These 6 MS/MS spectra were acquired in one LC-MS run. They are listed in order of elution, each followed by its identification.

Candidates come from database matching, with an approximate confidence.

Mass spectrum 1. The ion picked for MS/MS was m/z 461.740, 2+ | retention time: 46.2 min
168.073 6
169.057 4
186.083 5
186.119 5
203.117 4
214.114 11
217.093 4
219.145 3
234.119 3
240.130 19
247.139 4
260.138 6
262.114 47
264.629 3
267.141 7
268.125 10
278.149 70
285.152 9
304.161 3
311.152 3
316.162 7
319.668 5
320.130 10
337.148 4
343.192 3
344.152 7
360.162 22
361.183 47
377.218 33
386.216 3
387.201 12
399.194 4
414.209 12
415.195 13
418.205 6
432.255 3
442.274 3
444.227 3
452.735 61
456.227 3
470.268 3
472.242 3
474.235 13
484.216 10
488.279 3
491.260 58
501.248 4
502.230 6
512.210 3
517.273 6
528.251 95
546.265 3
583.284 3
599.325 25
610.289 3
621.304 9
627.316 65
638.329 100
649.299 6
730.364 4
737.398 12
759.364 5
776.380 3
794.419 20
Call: QGVFNVMK
Confidence: confident, 99%
Modifications: none
Molecular formula: C41H67N11O11S
Explained intensity: 77%
Protein match: Internal virion protein (gp37, A9J7C5)
Taxon: Pseudomonas phage
Residues whose order the peaks leave open: none
Assigned peaks:
- b2-H2O, 168.073
- b2-NH3, 169.057
- b2, 186.083
- y2-H2O, 260.138
- internal-FN, 262.114
- b3-H2O, 267.141
- b3-NH3, 268.125
- y2, 278.149
- b3, 285.152
- internal-GVF, 304.161
- y5-NH3(2+), 311.152
- y5(2+), 319.668
- internal-VFN, 361.183
- y3, 377.218
- b4-H2O, 414.209
- b4-NH3, 415.195
- internal-GVFN, 418.205
- p-H2O(2+), 452.735
- y4-NH3, 474.235
- y4, 491.260
- b5-H2O, 528.251
- b5, 546.265
- y5-NH3, 621.304
- b6-H2O, 627.316
- y5, 638.329
- y6, 737.398
- b7, 776.380
- y7, 794.419

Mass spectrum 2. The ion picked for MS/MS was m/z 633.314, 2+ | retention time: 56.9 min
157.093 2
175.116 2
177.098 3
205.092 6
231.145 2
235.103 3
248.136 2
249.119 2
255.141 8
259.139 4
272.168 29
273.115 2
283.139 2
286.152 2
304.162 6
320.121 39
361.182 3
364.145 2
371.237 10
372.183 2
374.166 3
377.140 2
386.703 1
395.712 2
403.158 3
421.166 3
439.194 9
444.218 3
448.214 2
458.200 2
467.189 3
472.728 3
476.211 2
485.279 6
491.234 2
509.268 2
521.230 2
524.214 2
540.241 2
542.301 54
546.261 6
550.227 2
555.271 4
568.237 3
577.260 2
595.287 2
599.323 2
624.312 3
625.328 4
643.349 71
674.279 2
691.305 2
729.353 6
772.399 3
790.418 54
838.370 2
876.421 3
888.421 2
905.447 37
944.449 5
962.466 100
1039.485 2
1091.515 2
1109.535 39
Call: GVFGDFTGNVPR
Confidence: confident, 99%
Modifications: none
Molecular formula: C57H84N16O17
Explained intensity: 87%
Protein match: Internal virion protein (gp37, A9J7C5)
Taxon: Pseudomonas phage
Residues whose order the peaks leave open: G1-V2
Assigned peaks:
- y1, 175.116
- y2-NH3, 255.141
- y2, 272.168
- b3-H2O, 286.152
- b3, 304.162
- internal-FGD, 320.121
- b4, 361.182
- internal-DFT, 364.145
- y3, 371.237
- internal-TGNV, 372.183
- y7-H2O(2+), 386.703
- y7(2+), 395.712
- internal-GDFT, 421.166
- y8-H2O(2+), 444.218
- a5, 448.214
- b5-H2O, 458.200
- internal-FGDF, 467.189
- y9-H2O(2+), 472.728
- b5, 476.211
- y4, 485.279
- y5, 542.301
- y10-H2O(2+), 546.261
- y10(2+), 555.271
- p-H2O(2+), 624.312
- y6-H2O, 625.328
- y6, 643.349
- y7-H2O, 772.399
- y7, 790.418
- y8-NH3, 888.421
- y8, 905.447
- y9-H2O, 944.449
- y9, 962.466
- b11, 1091.515
- y10, 1109.535
Another precursor seems to contribute: EPYFGYSGAFK [z=2] - y5 509.268, y7 729.353, y8 876.421, y9 1039.485

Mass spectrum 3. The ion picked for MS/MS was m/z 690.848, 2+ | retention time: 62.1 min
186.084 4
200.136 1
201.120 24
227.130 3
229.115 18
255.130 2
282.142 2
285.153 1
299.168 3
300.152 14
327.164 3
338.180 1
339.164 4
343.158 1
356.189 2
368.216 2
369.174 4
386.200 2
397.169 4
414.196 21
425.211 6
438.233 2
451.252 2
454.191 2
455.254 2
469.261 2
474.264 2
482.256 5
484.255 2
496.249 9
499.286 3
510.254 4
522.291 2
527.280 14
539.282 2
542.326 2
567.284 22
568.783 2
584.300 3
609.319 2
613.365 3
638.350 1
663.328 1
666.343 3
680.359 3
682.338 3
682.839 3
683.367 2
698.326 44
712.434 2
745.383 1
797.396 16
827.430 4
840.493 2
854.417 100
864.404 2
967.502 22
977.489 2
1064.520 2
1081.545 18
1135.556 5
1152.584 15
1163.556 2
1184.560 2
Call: DIANLGVMAASYR
Confidence: confident, 99%
Modifications: none
Molecular formula: C59H97N17O19S
Explained intensity: 83%
Protein match: Internal virion protein (gp35, A9J7C2)
Taxon: Pseudomonas phage
Residues whose order the peaks leave open: D1-I2, Y12-R13
Assigned peaks:
- a2, 201.120
- b2, 229.115
- b3-H2O, 282.142
- internal-NLG, 285.153
- internal-IAN, 299.168
- b3, 300.152
- y2, 338.180
- internal-ANLG, 356.189
- a4, 386.200
- b4-NH3, 397.169
- b4, 414.196
- y3, 425.211
- y9(2+), 484.255
- y4, 496.249
- a5, 499.286
- b5-NH3, 510.254
- b5, 527.280
- y5, 567.284
- b6, 584.300
- b7-NH3, 666.343
- p-NH3(2+), 682.338
- p-NH3(2+) isotope, 682.839
- b7, 683.367
- y6, 698.326
- y7, 797.396
- y8, 854.417
- y9, 967.502
- y10-NH3, 1064.520
- y10, 1081.545
- y11-NH3, 1135.556
- y11, 1152.584

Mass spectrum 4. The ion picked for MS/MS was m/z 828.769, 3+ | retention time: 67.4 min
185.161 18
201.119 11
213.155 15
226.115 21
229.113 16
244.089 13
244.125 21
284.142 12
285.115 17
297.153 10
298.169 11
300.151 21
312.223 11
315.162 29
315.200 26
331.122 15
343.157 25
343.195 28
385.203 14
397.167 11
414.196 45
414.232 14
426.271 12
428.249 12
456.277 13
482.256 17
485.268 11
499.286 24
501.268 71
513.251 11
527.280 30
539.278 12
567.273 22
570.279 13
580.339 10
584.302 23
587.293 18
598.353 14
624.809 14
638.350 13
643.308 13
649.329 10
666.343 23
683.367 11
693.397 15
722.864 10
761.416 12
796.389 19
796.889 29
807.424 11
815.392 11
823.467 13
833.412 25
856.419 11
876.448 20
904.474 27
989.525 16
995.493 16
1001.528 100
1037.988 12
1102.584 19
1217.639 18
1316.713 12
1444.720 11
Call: ATAVIAAATALGGEGGATPPDPLTAYK
Confidence: fairly confident, 90%
Modifications: none
Molecular formula: C110H178N28O37
Explained intensity: 32%
Protein match: Phage particle protein (gp47, A9J7E3)
Taxon: Pseudomonas phage
Residues whose order the peaks leave open: A1-A3, A8-A17, D21-L23, T24-K27
Assigned peaks:
- b3-H2O, 226.115
- b3, 244.125
- a4, 315.200
- b4, 343.195
- b5, 456.277
- y4, 482.256
- y9(2+), 501.268
- b7-H2O, 580.339
- b7, 598.353
- y7, 807.424
- b10-H2O, 823.467
- y8, 904.474
- y9, 1001.528
- y10, 1102.584

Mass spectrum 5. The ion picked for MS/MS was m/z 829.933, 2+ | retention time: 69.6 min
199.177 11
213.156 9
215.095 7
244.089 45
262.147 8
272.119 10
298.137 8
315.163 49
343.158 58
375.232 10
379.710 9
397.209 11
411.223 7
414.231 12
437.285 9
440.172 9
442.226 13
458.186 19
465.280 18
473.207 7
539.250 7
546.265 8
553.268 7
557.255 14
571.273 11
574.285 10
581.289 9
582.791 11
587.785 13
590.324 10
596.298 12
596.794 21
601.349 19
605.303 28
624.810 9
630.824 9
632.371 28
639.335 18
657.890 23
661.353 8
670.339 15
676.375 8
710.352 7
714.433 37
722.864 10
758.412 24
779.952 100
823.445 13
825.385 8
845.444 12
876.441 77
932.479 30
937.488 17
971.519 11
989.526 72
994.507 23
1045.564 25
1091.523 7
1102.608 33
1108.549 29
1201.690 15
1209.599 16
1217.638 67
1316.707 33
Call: AGDVVDLLDEGTVLSR
Confidence: confident, 99%
Modifications: none
Molecular formula: C70H119N19O27
Explained intensity: 43%
Protein match: Internal virion protein (gp37, A9J7C5)
Taxon: Pseudomonas phage
Residues whose order the peaks leave open: A1-D3, D9-E10, G11-V13, S15-R16
Assigned peaks:
- b3, 244.089
- y2, 262.147
- a4, 315.163
- b4, 343.158
- y3, 375.232
- a5, 414.231
- b5, 442.226
- b6-H2O, 539.250
- b6, 557.255
- y6, 632.371
- b7, 670.339
- y8, 876.441
- y9-H2O, 971.519
- y9, 989.526
- y10, 1102.608
- y11, 1217.638
- y12, 1316.707

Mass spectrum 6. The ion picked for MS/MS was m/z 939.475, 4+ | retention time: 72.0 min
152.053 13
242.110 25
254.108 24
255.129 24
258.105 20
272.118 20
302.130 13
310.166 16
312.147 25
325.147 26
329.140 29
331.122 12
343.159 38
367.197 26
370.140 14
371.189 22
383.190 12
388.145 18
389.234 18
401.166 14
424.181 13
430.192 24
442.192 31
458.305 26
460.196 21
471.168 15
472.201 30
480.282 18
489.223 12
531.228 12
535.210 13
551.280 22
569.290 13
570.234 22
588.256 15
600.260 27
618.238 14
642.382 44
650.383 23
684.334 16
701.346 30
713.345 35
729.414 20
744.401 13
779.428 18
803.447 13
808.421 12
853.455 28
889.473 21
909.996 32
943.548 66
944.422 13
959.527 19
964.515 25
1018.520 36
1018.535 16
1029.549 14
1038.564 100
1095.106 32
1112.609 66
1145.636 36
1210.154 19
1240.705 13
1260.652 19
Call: GTTAEQLFGTNDTETIGTVLAEQHKPHVEGLLGYK
Confidence: confident, 99%
Modifications: none
Molecular formula: C165H260N44O56
Explained intensity: 37%
Protein match: Internal virion protein (gp36, A9J7C3)
Taxon: Pseudomonas phage
Residues whose order the peaks leave open: G1-Q6, F8-T13, G17-T18, A21-H24, P26-V28, G30-L31, G33-K35
Assigned peaks:
- internal-TND, 331.122
- y3, 367.197
- internal-GTND, 388.145
- internal-TAEQ, 430.192
- b5-H2O, 442.192
- y4, 480.282
- b6, 588.256
- y6, 650.383
- b7, 701.346
- y7, 779.428
- y15(2+), 853.455
- y16(2+), 909.996
- y17(2+), 959.527
- y19(2+), 1038.564
- y20(2+), 1095.106
- y10, 1112.609
- y21(2+), 1145.636
- y22(2+), 1210.154
- y11, 1240.705

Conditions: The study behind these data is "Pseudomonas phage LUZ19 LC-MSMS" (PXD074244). Source organism: Pseudomonas phage LUZ19. SDT buffer lysis (SDS, DTT, 95°C), FASP trypsin digestion; nanoLC on Acclaim PepMap C18 (100 min gradient) with Impact II QTOF, CaptiveSpray nanoBooster, data-dependent CID MS/MS. Protein digestion was performed with trypsin. MS instrument: impact II.